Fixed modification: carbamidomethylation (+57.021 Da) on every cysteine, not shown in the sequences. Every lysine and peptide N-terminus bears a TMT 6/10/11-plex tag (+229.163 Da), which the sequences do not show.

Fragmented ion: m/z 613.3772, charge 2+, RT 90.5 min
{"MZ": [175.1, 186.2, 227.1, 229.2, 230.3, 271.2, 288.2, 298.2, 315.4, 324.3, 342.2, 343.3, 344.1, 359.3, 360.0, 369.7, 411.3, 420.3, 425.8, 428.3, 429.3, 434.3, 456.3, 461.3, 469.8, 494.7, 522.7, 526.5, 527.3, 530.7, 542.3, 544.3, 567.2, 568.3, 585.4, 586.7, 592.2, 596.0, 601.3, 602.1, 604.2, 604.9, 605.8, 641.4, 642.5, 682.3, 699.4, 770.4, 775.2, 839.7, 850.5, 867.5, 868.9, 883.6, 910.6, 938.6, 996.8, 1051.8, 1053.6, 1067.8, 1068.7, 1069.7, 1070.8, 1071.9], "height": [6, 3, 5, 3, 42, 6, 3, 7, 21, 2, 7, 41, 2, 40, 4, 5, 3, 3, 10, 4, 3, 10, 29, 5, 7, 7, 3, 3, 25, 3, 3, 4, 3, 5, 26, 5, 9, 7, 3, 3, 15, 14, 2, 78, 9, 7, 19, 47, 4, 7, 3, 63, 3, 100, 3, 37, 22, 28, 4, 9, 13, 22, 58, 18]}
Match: ILANPEALR
Match confidence: very high, 99%
Modifications: only the fixed ones | Precursor mass error: +0.4 ppm | Explained intensity: 64% | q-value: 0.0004 | From protein: Ankyrin repeat protein (PAPYR_10338, A0ABQ8U654) | Position in protein: 1567-1575 | Protein's organism: Paratrimastix pyriformis
Peak identities: 175.1: y(1)+ | 271.2: y(2)-NH3+ | 288.2: y(2)+ | 315.4: a(1)+ | 342.2: y(3)-NH3+ | 343.3: b(1)+ | 359.3: y(3)+ | 428.3: a(2)+ | 456.3: b(2)+ | 527.3: b(3)+ | 568.3: y(5)-NH3+ | 585.4: y(5)+ | 604.2: precursor-H2O++ | 641.4: b(4)+ | 642.5: b(4)+ 13C | 699.4: y(6)+ | 770.4: y(7)+ | 850.5: b(6)-NH3+ | 867.5: b(6)+ | 883.6: y(8)+ | 910.6: a(7)+ | 938.6: b(7)+ | 1051.8: b(8)+

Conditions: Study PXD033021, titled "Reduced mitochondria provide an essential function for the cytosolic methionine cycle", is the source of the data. The analysed material came from Paratrimastix pyriformis. Conditions of this sample: material: cells; tmt channels: differential centrifugation subcellular fractions (LOPIT). The digesting enzyme was trypsin. The measurements used Orbitrap Fusion as the mass spectrometer and CID for fragmentation. MS2 resolution: low (0.5 m/z tolerance).